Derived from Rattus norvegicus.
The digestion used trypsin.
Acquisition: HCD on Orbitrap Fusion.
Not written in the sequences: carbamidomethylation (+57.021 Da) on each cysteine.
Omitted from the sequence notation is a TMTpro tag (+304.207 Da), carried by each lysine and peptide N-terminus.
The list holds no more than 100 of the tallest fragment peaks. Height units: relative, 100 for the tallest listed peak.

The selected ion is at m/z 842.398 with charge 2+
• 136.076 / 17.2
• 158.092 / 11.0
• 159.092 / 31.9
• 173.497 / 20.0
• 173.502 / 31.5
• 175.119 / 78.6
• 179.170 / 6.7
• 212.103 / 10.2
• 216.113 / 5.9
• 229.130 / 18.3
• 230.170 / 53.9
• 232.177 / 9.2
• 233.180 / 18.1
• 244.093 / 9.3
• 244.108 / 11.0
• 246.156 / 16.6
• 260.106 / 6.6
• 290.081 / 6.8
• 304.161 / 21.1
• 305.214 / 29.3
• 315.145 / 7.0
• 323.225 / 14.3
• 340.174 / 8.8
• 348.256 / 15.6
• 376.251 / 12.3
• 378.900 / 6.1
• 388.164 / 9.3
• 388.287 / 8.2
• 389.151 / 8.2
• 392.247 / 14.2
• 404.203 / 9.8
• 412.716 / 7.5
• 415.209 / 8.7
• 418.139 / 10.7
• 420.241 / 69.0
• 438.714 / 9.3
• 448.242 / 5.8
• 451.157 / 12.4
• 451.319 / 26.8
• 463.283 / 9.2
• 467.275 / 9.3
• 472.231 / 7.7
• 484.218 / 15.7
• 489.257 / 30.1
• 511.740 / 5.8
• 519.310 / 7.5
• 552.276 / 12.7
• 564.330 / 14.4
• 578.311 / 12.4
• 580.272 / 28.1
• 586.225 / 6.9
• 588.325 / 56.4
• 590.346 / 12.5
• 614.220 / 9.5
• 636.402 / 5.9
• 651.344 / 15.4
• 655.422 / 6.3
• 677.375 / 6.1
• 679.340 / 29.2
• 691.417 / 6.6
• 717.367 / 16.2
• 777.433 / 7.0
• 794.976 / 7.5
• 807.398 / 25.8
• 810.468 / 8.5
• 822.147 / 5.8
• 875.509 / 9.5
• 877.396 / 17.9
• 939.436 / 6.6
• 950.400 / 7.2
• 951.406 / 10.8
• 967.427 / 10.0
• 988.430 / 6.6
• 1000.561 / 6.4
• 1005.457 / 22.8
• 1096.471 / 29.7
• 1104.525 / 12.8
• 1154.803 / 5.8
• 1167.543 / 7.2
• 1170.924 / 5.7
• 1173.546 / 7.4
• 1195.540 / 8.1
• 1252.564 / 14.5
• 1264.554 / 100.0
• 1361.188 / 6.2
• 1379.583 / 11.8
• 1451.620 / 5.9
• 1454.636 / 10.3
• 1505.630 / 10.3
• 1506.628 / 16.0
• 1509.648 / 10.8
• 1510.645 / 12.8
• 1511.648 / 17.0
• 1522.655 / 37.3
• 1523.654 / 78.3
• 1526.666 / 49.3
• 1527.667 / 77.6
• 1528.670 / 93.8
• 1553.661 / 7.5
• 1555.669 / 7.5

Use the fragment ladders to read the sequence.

The neutral mass of the precursor (m/z 842.398, 2+) is 1682.781 Da.

The y series is read from the C-terminus and starts from water plus a proton (19.018):
y1 175.119: +156.101 = R
y2 246.156: +71.037 = A
y4 489.257: +243.101 = possibly D + Q, or E + N, or G + W (order not shown)
y5 588.325: +99.068 = V
y6 717.367: +129.042 = E
y7 877.396: +160.029 = C(+57.02)
y8 1005.457: +128.061 = Q
y9 1104.525: +99.068 = V
y10 1264.554: +160.029 = C(+57.02)
MH+ minus the last y ion: 419.23 = D with the terminal +304.21

We read the b series from the N-terminus, starting from a proton (1.007):
b1 420.241: +419.234 = D with the terminal +304.21
b2 580.272: +160.031 = C(+57.02)
b3 679.340: +99.068 = V
b4 807.398: +128.058 = Q
b5 967.427: +160.029 = C(+57.02)
b6 1096.471: +129.044 = E
b7 1195.540: +99.069 = V
b8 1252.564: +57.024 = G
The whole peptide (MH+ - H2O) lies 413.21 above the last b ion, matching a gap (residues unknown)

From b 1252.564, y 246.156 and the neutral mass: 186.08 = W

The matched peptide is DCVQCEVGWAR, calculated mass 1682.783 Da.

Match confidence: very strong, 99%
Peak assignments: {"y1-17": 158.09, "imm. W": 159.09, "y1": 175.12, "y2-17": 229.13, "y2": 246.16, "whole tag": 305.21, "internal-GWA": 315.15, "internal-CVQ": 388.16, "internal-CEV": 389.15, "a1": 392.25, "y3-17": 415.21, "internal-QCE": 418.14, "b1": 420.24, "y4-17": 472.23, "y4": 489.26, "a2": 552.28, "b2": 580.27, "y5": 588.33, "a3": 651.34, "b3": 679.34, "y6": 717.37, "b4": 807.40, "y7": 877.40, "a5": 939.44, "b5-17": 950.40, "b5": 967.43, "y8-17": 988.43, "y8": 1005.46, "b6": 1096.47, "y9": 1104.53, "a7": 1167.54, "b7": 1195.54, "b8": 1252.56, "y10": 1264.55}